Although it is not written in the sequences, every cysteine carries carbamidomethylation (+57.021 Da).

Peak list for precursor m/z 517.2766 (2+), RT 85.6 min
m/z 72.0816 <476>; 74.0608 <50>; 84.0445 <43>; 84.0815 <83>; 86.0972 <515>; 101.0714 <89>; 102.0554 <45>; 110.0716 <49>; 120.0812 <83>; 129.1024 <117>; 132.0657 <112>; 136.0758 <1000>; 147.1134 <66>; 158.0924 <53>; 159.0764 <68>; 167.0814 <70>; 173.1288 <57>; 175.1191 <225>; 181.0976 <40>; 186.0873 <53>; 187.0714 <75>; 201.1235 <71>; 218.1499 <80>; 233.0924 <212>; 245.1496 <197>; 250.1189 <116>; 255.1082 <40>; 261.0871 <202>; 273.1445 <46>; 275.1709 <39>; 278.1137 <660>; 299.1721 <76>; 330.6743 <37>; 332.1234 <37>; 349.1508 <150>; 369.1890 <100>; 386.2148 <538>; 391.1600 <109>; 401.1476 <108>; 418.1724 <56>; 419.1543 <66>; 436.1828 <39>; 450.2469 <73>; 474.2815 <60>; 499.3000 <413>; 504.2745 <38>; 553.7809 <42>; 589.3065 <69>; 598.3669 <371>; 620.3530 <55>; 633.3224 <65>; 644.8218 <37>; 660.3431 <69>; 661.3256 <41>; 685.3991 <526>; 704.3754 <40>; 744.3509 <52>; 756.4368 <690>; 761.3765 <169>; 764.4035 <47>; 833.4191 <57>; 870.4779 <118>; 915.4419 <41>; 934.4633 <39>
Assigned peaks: 175.1191 y1+ +R; 386.2148 y3+ +PN; 499.3000 y4+ +I; 598.3669 y5+ +V; 685.3991 y6+ +S; 756.4368 y7+ +A; 870.4779 y8+ +N; 278.1137 b2+ +YN; 349.1508 b3+ +A; 436.1828 b4+ +S; 158.0924 y1-NH3+; 369.1890 y3-NH3+; 261.0871 b2-NH3+; 332.1234 b3-NH3+; 418.1724 b4-H2O+; 419.1543 b4-NH3+; 250.1189 a2+; 159.0764 internal AS; 186.0873 internal NA; 72.0816 imm V; 86.0972 imm L/I; 136.0758 imm Y
Candidates, best first:
- YNASVIPNR (high)
Elemental formula: C45H72N14O14
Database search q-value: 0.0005
Cleavage: one end was not made by the enzyme

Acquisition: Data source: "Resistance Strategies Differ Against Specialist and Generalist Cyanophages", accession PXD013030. Experimental condition: organism: Synechococcus; treatment: cyanophage infection. Proteolysis: trypsin. The instrument in this experiment was Q Exactive; ions were fragmented by HCD.